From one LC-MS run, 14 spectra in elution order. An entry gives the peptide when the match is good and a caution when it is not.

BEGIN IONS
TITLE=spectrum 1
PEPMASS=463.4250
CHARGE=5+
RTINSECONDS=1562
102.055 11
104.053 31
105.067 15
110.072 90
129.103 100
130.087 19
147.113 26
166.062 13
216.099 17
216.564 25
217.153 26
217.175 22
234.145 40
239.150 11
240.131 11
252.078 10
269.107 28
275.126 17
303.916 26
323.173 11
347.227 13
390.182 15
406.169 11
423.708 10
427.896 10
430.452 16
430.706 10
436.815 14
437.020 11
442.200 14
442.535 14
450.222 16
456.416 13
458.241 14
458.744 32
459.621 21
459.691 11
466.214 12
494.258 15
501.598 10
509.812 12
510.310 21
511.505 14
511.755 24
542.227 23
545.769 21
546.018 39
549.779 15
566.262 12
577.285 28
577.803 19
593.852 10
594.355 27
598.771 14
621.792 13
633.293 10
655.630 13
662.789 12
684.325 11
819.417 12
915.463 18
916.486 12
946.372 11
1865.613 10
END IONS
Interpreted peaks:
147.113 y1
234.145 y2
347.227 y3
577.285 y5
819.417 y7
916.486 y8
458.744 y8^2+
494.258 y9^2+
501.598 y13^3+
436.815 y18^5+
269.107 b2
406.169 b3
946.372 b7
542.227 b8^2+
598.771 b9^2+
662.789 b10^2+
442.200 b10^3+
655.630 b16^3+
129.103 y1-H2O
130.087 y1-NH3
450.222 y8-NH3^2+
549.779 y10-NH3^2+
459.621 p-NH3^5+
275.126 HH internal
102.055 imm. E
104.053 imm. M
110.072 imm. H
442.535 b10^3+ iso1
ID: MHHHEHHHLQAPNKDDISK at M+2 (0.99)
Cleavages seen: 14 of 18; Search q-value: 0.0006; Organism: Mus musculus

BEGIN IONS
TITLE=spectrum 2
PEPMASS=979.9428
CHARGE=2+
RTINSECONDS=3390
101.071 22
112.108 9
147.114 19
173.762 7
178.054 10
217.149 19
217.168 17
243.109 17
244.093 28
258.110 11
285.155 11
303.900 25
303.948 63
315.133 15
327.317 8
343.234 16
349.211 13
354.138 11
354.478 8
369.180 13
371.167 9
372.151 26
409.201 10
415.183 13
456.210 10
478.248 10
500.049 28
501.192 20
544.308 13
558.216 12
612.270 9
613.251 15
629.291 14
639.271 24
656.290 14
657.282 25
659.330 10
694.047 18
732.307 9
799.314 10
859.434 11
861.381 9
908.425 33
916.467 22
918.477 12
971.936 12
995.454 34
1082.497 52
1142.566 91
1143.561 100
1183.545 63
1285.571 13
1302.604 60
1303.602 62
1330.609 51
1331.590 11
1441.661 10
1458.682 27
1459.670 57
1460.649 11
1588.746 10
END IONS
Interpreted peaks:
147.114 y1
343.234 y3
544.308 y5
659.330 y6
916.467 y9
1142.566 y11
1302.604 y12
1458.682 y14
244.093 b2
372.151 b3
501.192 b4
558.216 b5
657.282 b6
1285.571 y12-NH3
1441.661 y14-NH3
354.138 b3-H2O
639.271 b6-H2O
799.314 b7-H2O
629.291 a6
101.071 imm. Q
1143.561 y11 iso1
1303.602 y12 iso1
ID: N(+0.98)QQEGVC(+57.02)PEGSIDNSPVK (0.85) or NQ(+0.98)QEGVC(+57.02)PEGSIDNSPVK (0.10)
Positional isomers that this scan does not fully resolve.
Cleavages seen: 11 of 17; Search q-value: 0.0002; Organism: Mus musculus

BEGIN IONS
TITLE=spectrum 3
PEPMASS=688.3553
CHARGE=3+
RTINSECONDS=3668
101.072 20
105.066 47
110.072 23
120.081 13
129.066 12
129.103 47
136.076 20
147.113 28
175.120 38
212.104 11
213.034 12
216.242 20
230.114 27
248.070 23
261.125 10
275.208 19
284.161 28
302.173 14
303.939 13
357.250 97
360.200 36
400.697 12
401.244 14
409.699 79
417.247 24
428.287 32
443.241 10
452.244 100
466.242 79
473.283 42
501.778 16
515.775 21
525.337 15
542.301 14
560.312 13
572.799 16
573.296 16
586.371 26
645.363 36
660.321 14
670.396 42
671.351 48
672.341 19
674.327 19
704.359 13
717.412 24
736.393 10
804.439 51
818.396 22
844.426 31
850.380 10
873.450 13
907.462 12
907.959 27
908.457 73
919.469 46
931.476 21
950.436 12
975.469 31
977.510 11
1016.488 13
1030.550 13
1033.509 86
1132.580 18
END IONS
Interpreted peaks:
175.120 y1
360.200 y3
473.283 y4
586.371 y5
717.412 y6
804.439 y7
919.469 y8
1033.509 y9
1132.580 y10
129.066 b2
230.114 b3
818.396 b8
409.699 b8^2+
931.476 b9
466.242 b9^2+
1030.550 b10
515.775 b10^2+
572.799 b11^2+
1016.488 y9-NH3
671.351 y12-H2O^2+
212.104 b3-H2O
400.697 b8-H2O^2+
101.072 a2
284.161 TLS-H2O internal
302.173 TLS internal
110.072 imm. H
573.296 b11^2+ iso1
ID: GATLSHHNIVNN(+0.98)SMLIGQR (0.99)
Cleavages seen: 12 of 18; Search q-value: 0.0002; Organism: Mus musculus

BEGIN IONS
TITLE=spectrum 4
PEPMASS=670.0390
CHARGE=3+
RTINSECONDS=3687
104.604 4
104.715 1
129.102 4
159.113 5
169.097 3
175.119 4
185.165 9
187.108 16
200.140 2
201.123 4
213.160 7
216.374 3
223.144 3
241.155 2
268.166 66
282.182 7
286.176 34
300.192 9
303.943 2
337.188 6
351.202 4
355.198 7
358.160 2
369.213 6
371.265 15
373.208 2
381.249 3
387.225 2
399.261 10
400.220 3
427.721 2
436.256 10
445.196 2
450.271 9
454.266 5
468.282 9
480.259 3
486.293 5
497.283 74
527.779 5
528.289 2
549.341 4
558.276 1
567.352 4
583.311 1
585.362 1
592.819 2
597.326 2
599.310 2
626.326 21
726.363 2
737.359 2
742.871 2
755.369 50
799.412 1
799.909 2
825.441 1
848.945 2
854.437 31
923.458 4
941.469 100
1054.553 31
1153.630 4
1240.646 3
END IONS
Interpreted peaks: none made
ID: unidentified

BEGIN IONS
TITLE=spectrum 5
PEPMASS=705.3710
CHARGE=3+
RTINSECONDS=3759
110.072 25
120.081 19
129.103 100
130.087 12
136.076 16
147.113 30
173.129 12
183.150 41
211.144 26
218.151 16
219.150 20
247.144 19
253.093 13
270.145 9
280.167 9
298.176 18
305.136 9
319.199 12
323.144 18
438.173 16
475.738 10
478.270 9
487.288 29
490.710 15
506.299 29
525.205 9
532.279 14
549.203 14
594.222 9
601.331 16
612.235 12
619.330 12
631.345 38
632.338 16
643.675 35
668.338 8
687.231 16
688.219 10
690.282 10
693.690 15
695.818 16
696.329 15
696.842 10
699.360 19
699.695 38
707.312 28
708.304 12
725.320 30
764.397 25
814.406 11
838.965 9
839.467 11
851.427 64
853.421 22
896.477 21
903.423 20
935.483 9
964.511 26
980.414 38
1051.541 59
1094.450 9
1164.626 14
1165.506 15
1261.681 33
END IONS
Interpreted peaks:
147.113 y1
218.151 y2
319.199 y3
487.288 y5
601.331 y6
764.397 y7
851.427 y8
964.511 y9
1051.541 y10
1164.626 y11
1261.681 y12
631.345 y12^2+
838.965 y16^2+
896.477 y17^2+
643.675 y18^3+
323.144 b3
438.173 b4
525.205 b5
612.235 b6
725.320 b7
853.421 b8
475.738 b9^2+
532.279 b10^2+
632.338 b12^2+
814.406 b15^2+
129.103 y1-H2O
130.087 y1-NH3
305.136 b3-H2O
594.222 b6-H2O
707.312 b7-H2O
699.360 p-H2O^3+
699.695 p-NH3^3+
183.150 PL-CO internal
211.144 PL internal
253.093 HD internal
270.145 PAT internal
280.167 PLS-H2O internal
298.176 PLS internal
110.072 imm. H
136.076 imm. Y
839.467 y16^2+ iso1
ID: ANHDSSLKPLSISYNPATAK (0.99)
Cleavages seen: 17 of 19; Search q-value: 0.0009; Organism: Mus musculus; Termini: one end was not made by the enzyme

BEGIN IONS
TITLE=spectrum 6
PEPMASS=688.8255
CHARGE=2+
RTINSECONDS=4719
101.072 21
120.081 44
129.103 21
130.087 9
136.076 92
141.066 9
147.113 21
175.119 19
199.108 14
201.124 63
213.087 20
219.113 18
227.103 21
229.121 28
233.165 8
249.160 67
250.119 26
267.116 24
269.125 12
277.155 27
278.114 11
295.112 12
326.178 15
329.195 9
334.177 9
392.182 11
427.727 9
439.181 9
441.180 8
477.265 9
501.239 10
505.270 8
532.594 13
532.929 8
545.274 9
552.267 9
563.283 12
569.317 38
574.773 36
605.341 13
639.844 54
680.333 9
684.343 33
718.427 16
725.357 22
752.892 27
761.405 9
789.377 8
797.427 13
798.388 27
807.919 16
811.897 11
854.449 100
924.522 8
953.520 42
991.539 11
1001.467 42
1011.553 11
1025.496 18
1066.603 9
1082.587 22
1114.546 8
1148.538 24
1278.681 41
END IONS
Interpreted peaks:
147.113 y1
1001.467 y9
501.239 y9^2+
1148.538 y10
574.773 y10^2+
229.121 b2
129.103 y1-H2O
130.087 y1-NH3
725.357 y6-NH3
201.124 a2
120.081 imm. F
ID: DLFSDGHS(-18.01)EFLK (0.15) or DLFSDGHSE(-18.01)FLK (0.15)
Positional isomers that this scan does not fully resolve.

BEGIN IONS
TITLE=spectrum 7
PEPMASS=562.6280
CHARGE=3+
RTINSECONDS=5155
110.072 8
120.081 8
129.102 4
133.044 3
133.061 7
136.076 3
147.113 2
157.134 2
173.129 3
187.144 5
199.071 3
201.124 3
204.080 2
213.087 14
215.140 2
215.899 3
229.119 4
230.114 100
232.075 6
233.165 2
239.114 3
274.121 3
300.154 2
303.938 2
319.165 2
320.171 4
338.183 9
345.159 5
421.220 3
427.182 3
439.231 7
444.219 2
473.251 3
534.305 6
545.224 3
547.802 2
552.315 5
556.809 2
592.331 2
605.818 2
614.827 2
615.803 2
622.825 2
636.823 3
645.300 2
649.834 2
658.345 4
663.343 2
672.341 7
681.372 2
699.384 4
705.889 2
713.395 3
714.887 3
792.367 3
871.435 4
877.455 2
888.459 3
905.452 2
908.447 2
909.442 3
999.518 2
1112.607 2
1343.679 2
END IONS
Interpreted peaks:
133.061 y1
230.114 y2
201.124 b2
338.183 b3
439.231 b4
552.315 b5
699.384 b6
871.435 b8
999.518 b9
1112.607 b10
556.809 b10^2+
636.823 b11^2+
1343.679 b12
672.341 b12^2+
213.087 y2-NH3
320.171 b3-H2O
421.220 b4-H2O
534.305 b5-H2O
681.372 b6-H2O
547.802 b10-H2O^2+
663.343 b12-H2O^2+
173.129 a2
187.144 TL-CO internal
204.080 C(+57.02)A-CO internal
215.140 TL internal
232.075 C(+57.02)A internal
239.114 HT internal
274.121 LC(+57.02) internal
345.159 LC(+57.02)A internal
473.251 KLC(+57.02)A internal
110.072 imm. H
120.081 imm. F
133.044 imm. C(cam)
ID: SLHTLFGDKLC(+57.02)AIPN (0.99)
Cleavages seen: 12 of 14; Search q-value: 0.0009; Organism: Mus musculus; Termini: one end was not made by the enzyme

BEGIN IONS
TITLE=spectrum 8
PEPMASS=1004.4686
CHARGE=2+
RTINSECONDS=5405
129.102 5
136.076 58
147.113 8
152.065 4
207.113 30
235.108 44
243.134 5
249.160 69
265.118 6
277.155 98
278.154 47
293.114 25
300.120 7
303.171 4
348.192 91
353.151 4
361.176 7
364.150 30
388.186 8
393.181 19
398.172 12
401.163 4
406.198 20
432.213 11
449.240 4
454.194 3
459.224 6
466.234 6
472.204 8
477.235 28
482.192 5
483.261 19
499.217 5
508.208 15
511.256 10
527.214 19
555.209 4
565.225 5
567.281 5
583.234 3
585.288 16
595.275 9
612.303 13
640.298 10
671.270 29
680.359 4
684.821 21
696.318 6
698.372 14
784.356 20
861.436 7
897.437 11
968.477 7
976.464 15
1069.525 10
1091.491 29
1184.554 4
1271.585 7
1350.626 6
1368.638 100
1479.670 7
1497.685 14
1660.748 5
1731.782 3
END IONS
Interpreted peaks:
147.113 y1
278.154 y2
393.181 y3
508.208 y4
671.270 y5
784.356 y6
897.437 y7
968.477 y8
1069.525 y9
1184.554 y10
1271.585 y11
1368.638 y12
684.821 y12^2+
1497.685 y13
1660.748 y14
1731.782 y15
277.155 b2
348.192 b3
511.256 b4
640.298 b5
129.102 y1-H2O
1350.626 y12-H2O
1479.670 y13-H2O
249.160 a2
483.261 a4
612.303 a5
207.113 YA-CO internal
235.108 YA internal
265.118 YE-CO internal
293.114 YE internal
300.120 PSD internal
364.150 AYE internal
398.172 YAY internal
472.204 PSDTA internal
527.214 YAYE internal
585.288 PSDTAL internal
136.076 imm. Y
ID: LYAYEPSDTALLYDN(+0.98)MK (0.99)
Cleavages seen: 15 of 16; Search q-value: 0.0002; Organism: Mus musculus

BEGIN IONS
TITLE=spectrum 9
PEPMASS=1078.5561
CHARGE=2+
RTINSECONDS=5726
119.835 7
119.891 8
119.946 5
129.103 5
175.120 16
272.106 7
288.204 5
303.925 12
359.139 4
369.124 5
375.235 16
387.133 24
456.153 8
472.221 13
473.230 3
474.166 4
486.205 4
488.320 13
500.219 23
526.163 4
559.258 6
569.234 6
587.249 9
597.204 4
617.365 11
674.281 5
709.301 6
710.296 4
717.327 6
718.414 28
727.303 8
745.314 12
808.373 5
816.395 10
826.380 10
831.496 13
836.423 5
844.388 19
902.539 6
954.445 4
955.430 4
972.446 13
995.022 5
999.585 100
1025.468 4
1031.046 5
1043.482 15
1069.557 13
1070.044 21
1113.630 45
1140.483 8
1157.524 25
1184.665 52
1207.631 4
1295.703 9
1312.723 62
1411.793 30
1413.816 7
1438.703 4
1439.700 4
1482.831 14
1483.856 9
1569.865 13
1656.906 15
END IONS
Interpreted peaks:
175.120 y1
288.204 y2
375.235 y3
488.320 y4
617.365 y5
718.414 y6
831.496 y7
902.539 y8
999.585 y9
1113.630 y10
1184.665 y11
1312.723 y12
1411.793 y13
1482.831 y14
1569.865 y15
1656.906 y16
272.106 b2
387.133 b3
500.219 b4
587.249 b5
674.281 b6
745.314 b7
844.388 b8
972.446 b9
1043.482 b10
1157.524 b11
1438.703 b14
1295.703 y12-NH3
369.124 b3-H2O
569.234 b5-H2O
727.303 b7-H2O
826.380 b8-H2O
954.445 b9-H2O
955.430 b9-NH3
1025.468 b10-H2O
359.139 a3
472.221 a4
559.258 a5
717.327 a7
816.395 a8
1069.557 p-H2O^2+
1070.044 p-NH3^2+
1439.700 b14 iso1
ID: C(+39.99)KDISSAVQANPALTELSLR (0.75)

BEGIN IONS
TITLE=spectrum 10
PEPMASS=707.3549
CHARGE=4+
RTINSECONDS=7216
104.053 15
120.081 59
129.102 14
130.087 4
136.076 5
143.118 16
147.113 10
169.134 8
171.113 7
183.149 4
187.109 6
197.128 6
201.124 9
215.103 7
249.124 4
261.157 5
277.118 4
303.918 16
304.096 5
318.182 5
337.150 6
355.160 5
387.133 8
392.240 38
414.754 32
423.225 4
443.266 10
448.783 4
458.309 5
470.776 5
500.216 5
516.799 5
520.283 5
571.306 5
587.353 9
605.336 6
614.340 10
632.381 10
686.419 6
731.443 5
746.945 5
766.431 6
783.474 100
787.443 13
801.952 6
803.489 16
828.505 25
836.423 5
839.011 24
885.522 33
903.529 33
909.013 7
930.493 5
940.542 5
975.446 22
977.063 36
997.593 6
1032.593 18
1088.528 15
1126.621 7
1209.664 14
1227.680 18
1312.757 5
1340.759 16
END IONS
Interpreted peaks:
147.113 y1
686.419 y7
783.474 y8
392.240 y8^2+
448.783 y9^2+
129.102 y1-H2O
130.087 y1-NH3
201.124 y2-NH3
104.053 imm. M
120.081 imm. F
ID: KFFGEFTGFVDMC(+57.02)VQHIPSPKVGAK (0.35)

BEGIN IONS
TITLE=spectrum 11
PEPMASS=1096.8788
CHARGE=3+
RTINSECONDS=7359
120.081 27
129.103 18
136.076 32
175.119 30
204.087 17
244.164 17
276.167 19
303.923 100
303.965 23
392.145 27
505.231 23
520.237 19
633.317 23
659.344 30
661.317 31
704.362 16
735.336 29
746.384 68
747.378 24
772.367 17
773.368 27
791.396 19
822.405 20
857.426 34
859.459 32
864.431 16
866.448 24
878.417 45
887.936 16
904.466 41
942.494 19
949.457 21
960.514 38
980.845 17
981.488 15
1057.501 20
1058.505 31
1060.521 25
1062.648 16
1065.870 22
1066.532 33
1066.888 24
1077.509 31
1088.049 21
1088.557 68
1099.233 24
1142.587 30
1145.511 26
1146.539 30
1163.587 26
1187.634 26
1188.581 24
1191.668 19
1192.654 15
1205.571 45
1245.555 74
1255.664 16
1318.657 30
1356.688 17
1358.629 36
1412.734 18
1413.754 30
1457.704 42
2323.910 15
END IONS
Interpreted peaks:
175.119 y1
276.167 y2
520.237 y4
633.317 y5
704.362 y6
791.396 y7
878.417 y8
949.457 y9
1077.509 y10
1205.571 y11
1318.657 y12
1058.505 b8
1145.511 b9
773.368 y7-H2O
1413.754 y13-H2O
120.081 imm. F
136.076 imm. Y
ID: FLRDYDTFSPVAEDISLLQQASSALDETR at M+1 (0.90)
Cleavages seen: 13 of 28; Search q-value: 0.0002; Organism: Mus musculus

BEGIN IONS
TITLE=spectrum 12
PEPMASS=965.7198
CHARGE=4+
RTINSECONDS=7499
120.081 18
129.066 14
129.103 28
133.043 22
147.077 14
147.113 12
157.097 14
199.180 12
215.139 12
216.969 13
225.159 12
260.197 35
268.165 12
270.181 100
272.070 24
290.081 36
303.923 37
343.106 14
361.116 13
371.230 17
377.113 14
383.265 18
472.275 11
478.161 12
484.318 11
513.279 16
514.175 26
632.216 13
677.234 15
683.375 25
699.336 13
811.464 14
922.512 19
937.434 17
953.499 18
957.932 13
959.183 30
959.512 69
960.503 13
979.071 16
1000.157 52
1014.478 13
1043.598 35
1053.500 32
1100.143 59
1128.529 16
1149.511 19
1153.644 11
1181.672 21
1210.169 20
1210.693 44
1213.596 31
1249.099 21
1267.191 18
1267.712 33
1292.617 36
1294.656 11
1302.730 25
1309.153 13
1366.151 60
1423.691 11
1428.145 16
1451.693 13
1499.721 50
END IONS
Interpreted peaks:
147.113 y1
957.932 y15^2+
1128.529 y18^2+
1249.099 y21^2+
1292.617 y22^2+
1366.151 y23^2+
1499.721 y26^2+
1000.157 y26^3+
1053.500 y27^3+
157.097 b2
270.181 b3
383.265 b4
129.103 a2
268.165 PGI internal
377.113 SEC(+57.02) internal
478.161 TSEC(+57.02) internal
120.081 imm. F
133.043 imm. C(cam)
ID: GVILTSEC(+57.02)PGIFSAGLDLLEMYGRNPAHYAEYWK at M+2 (0.90)
Cleavages seen: 11 of 33; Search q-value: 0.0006; Organism: Mus musculus

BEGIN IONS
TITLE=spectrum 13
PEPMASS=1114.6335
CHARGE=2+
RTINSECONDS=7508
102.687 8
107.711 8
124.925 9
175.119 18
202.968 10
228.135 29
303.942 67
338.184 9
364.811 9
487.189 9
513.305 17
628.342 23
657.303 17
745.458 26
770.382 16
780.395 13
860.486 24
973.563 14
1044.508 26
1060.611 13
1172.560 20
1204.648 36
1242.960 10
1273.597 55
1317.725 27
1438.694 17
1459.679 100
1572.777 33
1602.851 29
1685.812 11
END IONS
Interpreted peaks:
175.119 y1
745.458 y7
860.486 y8
973.563 y9
1060.611 y10
1204.648 y12
1317.725 y13
1602.851 y16
228.135 b2
513.305 b5
ID: VQITAIGDILGSSIN(+0.98)GLSSLIR (0.90)
Cleavages seen: 10 of 21; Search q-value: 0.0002; Organism: Mus musculus

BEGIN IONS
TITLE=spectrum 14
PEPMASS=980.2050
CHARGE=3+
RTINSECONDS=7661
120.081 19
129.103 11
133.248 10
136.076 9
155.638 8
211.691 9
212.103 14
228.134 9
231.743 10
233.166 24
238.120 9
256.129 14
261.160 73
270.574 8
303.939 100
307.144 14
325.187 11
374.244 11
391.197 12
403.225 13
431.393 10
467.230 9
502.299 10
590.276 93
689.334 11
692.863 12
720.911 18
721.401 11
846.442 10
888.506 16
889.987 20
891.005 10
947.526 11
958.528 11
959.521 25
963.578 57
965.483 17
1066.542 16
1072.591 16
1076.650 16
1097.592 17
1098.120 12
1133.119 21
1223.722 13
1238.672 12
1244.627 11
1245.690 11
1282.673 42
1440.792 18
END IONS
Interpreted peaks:
307.144 y2
590.276 y4
1066.542 y8
261.160 b2
374.244 b3
129.103 y1-H2O
233.166 a2
325.187 IPN internal
120.081 imm. F
136.076 imm. Y
ID: FLIPNLAFIDKQEVEITYLVPWC(+57.02)K at M+2 (0.45) or FLIPN(+0.98)LAFIDKQEVEITYLVPWC(+57.02)K at M+1 (0.35) or FLIPNLAFIDKQ(+0.98)EVEITYLVPWC(+57.02)K at M+1 (0.10)
Deamidation and a 13C precursor both add about 1 Da.
Organism: Mus musculus

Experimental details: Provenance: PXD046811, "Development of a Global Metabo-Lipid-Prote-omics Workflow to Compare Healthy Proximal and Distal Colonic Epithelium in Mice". Sample source (organism): Mus musculus. Recorded for this sample: genotype: wild type; health: healthy. The digest was prepared with trypsin. Peptides were fragmented with HCD and the spectra were recorded on Q Exactive HF-X.